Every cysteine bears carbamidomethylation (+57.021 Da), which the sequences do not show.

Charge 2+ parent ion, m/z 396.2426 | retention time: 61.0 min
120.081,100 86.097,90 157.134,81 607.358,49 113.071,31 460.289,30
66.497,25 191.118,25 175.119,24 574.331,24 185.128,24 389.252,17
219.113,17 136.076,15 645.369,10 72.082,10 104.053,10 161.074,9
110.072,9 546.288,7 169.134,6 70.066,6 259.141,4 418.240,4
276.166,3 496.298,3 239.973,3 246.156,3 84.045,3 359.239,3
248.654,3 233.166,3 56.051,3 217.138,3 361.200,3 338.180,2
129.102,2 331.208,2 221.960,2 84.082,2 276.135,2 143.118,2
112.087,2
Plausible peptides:
#1 ALFALTR | firm
Elemental formula: C37H62N10O9; Monoisotopic mass: 790.4701 Da; Matched intensity: 69%; Bonds covered: 5 of 6; Taxon: Paracoccus denitrificans; Measured neutral mass: 790.471 Da; Order not shown by the fragments: A1-L2
Matched peaks:
86.097,imm(L/I)
112.087,imm(R-NH3)
120.081,imm(F)
157.134,a2
175.119,y1
185.128,b2
191.118,internal FA-CO
219.113,internal FA
259.141,y2-NH3
276.166,y2
389.252,y3
460.289,y4
607.358,y5

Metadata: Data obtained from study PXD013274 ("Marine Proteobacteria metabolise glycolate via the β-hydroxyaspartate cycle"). Taxon: Paracoccus denitrificans PD1222. Sample details: strain: PD1222; material: cells; time: mid-exponential phase; extract: SDS lysate, tryptic peptides (SP3). The proteins underwent trypsin digestion. Which instrument? Q Exactive.